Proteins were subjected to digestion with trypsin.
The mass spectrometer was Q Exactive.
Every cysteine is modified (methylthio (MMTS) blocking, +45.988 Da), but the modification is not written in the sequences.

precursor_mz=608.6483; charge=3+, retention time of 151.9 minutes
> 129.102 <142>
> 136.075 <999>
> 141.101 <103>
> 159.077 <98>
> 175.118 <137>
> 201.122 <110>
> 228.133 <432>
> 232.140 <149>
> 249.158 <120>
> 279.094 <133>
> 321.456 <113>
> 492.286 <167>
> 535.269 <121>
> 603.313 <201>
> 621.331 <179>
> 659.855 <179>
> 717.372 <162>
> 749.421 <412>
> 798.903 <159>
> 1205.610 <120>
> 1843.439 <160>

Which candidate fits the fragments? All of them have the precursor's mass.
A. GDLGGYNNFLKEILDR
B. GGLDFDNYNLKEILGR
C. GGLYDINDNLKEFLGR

C

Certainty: almost certain
Annotation:
136.075 imm Y
228.133 b3
749.421 y6
603.313 y10^2
621.331 y5
659.855 y11^2
492.286 y4
717.372 y12^2
798.903 y13^2
232.140 y2
175.118 y1
279.094 int(YD)
1205.610 y10